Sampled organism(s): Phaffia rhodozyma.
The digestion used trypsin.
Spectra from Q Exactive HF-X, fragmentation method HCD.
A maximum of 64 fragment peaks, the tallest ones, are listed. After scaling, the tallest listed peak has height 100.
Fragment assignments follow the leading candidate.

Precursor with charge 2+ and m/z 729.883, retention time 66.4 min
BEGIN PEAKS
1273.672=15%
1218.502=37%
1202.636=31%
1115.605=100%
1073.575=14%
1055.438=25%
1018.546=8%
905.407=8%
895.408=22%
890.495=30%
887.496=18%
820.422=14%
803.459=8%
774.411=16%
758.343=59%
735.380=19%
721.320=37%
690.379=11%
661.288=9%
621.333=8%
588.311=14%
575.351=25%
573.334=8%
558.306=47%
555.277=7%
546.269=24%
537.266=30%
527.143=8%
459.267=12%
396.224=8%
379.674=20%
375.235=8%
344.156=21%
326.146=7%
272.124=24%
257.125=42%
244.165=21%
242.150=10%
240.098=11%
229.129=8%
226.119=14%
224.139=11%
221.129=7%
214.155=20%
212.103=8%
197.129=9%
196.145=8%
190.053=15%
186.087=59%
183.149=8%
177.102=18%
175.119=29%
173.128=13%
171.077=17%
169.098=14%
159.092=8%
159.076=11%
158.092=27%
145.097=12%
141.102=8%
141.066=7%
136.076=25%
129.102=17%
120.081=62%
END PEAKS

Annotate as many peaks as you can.
175.119 is y1 +R, 375.235 is y3 +SI, 575.351 is y5 +SL, 690.379 is y6 +D, 803.459 is y7 +L, 890.495 is y8 +S, 1018.546 is y9 +Q, 1115.605 is y10 +P, 558.306 is y10^2, 1202.636 is y11 +S, 1273.672 is y12 +A, 186.087 is b2 +NA, 257.125 is b3 +A, 344.156 is b4 +S, 240.098 is b3-NH3, 326.146 is b4-H2O, 158.092 is a2, 229.129 is a3

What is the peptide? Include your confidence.
NAASPQSLDSLSIR, firm
Likely interfering peptide: QLYC[Carbamidomethyl]C[Carbamidomethyl]FEANVR, 2+, precursor 730.33. Ions: 242.150 is b2, 459.267 is y4, 588.311 is y5, 735.380 is y6, 895.408 is y7, 1055.438 is y8, 1218.502 is y9